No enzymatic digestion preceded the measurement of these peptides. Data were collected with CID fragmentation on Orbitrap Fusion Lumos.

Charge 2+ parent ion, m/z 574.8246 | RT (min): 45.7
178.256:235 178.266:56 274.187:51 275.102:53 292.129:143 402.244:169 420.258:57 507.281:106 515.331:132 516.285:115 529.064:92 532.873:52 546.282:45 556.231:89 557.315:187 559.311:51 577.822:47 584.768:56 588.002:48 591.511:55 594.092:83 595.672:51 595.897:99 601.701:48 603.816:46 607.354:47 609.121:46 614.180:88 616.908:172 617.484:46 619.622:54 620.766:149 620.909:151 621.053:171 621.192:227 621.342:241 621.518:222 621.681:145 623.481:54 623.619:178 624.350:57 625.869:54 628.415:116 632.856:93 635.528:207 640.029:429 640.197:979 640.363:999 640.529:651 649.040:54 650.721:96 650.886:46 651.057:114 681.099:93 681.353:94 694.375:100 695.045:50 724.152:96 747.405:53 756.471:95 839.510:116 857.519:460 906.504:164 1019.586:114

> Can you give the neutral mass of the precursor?
Mass (neutral) 1147.635 Da, computed as (m/z − 1.00728) × 2.

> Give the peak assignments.
274.187 -> y2 +RV; 402.244 -> y3 +Q; 515.331 -> y4 +I; 628.415 -> y5 +L; 756.471 -> y6 +Q; 857.519 -> y7 +T; 292.129 -> b2 +YQ; 747.405 -> b6; 516.285 -> b8 2+ +QR; 839.510 -> y7-H2O; 420.258 -> y7-H2O 2+; 275.102 -> b2-NH3; 507.281 -> b8-H2O 2+

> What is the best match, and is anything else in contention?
{"YQTQLIQRV": "almost certain"}

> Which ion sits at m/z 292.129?
The peak at m/z 292.129 belongs to b2, i.e. the first 2 residues (YQ), charge 1+.